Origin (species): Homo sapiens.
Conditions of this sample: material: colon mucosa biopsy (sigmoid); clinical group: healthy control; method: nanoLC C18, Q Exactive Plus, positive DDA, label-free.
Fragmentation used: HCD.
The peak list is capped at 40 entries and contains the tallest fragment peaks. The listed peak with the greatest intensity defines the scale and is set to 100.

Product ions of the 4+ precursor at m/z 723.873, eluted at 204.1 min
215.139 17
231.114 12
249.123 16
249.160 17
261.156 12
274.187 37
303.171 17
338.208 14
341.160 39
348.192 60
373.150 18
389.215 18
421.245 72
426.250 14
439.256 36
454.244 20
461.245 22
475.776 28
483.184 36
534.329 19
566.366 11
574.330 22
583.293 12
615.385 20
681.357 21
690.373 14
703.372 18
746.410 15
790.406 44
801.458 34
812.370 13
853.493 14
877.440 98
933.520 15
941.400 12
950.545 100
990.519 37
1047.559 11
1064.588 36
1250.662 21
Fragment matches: y2 (261.156) | internal-PGW (341.160) | b3 (348.192) | internal-IPGW (454.244) | y8++ (475.776) | internal-PGWIE (583.293) | y11-NH3++ (681.357) | y12++ (746.410) | y7 (853.493) | y8-NH3 (933.520) | y8 (950.545) | y9-NH3 (1047.559) | y9 (1064.588) | y10 (1250.662)
Putative IDs:
1. ALYIPGWIENDEIQWNPPRPEINK, very likely, 90%
PTMs: none
Matched intensity: 37%
Organism: Homo sapiens